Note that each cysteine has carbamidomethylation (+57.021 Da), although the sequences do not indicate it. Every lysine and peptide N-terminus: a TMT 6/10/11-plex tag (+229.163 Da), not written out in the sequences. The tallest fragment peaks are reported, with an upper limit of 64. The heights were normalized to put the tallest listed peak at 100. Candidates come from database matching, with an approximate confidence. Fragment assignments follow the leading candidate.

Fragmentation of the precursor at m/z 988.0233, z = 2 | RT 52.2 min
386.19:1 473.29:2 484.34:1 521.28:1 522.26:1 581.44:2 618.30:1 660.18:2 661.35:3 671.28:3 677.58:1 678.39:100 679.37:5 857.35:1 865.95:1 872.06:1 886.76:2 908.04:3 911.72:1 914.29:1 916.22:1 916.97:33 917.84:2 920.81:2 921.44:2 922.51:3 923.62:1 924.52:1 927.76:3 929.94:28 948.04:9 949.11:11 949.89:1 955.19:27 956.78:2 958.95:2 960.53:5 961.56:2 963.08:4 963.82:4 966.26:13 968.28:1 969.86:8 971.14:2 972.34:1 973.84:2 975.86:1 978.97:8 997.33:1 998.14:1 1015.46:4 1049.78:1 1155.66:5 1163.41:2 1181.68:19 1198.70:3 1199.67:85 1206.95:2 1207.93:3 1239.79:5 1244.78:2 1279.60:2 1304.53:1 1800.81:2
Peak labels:
m/z 484.34: y4
m/z 678.39: y6
m/z 960.53: y8
m/z 671.28: b5
m/z 1015.46: b9
m/z 661.35: y6-NH3
m/z 1199.67: b11-H3PO4
m/z 978.97: prec-H2O(2+)
m/z 679.37: y6+i
Assignment: PTGSVGSTVTT[Phospho]PPPLVR, probability 0.80; or PTGSVGSTVT[Phospho]TPPPLVR, probability 0.10
Taxon: Homo sapiens

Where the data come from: The sample material stems from Homo sapiens. Nuclear/cytosolic fractionation; LysC/trypsin digestion, TMT labelling and pooling, Fe-NTA phosphopeptide enrichment, high-pH reversed-phase fractionation (6 fractions); nanoLC on Accucore150 C18, Orbitrap Fusion Lumos, SPS-MS3 TMT. The sample: strain: HEK293T; material: cells; extract: phosphopeptide enrichment (Fe-NTA); fraction: 6. Protease used: trypsin. Data were collected with CID fragmentation on Orbitrap Fusion Lumos. Expect fragment mass errors of up to 0.5 m/z.